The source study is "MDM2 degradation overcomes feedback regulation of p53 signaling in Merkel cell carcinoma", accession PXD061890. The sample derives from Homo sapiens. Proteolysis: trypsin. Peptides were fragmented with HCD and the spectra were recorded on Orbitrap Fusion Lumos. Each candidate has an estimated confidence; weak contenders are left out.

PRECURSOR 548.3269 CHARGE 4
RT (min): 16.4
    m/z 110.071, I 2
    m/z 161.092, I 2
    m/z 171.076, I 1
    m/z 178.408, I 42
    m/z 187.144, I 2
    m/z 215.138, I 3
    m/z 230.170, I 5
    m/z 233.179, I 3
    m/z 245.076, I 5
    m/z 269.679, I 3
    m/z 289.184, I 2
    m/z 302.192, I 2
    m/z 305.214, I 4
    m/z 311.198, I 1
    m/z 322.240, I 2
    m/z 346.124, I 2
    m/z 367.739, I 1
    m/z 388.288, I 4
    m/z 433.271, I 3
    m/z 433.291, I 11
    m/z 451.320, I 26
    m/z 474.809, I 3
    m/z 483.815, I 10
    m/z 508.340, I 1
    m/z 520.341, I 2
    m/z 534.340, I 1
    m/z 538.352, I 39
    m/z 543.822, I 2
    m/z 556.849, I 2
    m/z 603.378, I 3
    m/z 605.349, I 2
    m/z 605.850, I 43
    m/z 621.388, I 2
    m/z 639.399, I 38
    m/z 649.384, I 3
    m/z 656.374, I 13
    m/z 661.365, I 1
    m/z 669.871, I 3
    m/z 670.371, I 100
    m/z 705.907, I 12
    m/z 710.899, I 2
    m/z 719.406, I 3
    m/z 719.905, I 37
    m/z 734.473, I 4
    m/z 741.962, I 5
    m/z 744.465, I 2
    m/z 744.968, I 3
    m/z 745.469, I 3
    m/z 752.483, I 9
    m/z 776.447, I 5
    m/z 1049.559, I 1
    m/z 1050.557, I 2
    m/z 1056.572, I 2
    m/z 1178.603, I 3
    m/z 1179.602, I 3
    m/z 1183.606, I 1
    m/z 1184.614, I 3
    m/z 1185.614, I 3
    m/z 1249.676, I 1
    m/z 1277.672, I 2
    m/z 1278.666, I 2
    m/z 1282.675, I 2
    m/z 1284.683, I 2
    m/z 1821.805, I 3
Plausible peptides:
* [TMTpro]-QK[TMTpro]TEDEVLTSK[TMTpro] (99%)
Modifications: a TMTpro tag on the N-terminus, a TMTpro tag on K2 and a TMTpro tag on K11; Mass error: +2.7 ppm; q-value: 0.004; Organism: Homo sapiens; Neutral mass: 2189.278 Da
Peak labels: {"187.144": "int LT-CO", "215.138": "int LT", "245.076": "int ED", "269.679": "y2++", "305.214": "intact tag", "311.198": "y3-H2O++", "346.124": "int TED", "367.739": "y4-H2O++", "433.271": "b1", "433.291": "b2++", "451.320": "y1", "474.809": "b3-H2O++", "483.815": "b3++", "520.341": "y2-H2O", "538.352": "y2", "543.822": "prec-H2O++++", "605.850": "b5++", "621.388": "y3-H2O", "639.399": "y3", "661.365": "b6-H2O++", "670.371": "b6++", "710.899": "b7-H2O++", "719.905": "b7++", "734.473": "y4-H2O", "752.483": "y4", "776.447": "b8++"}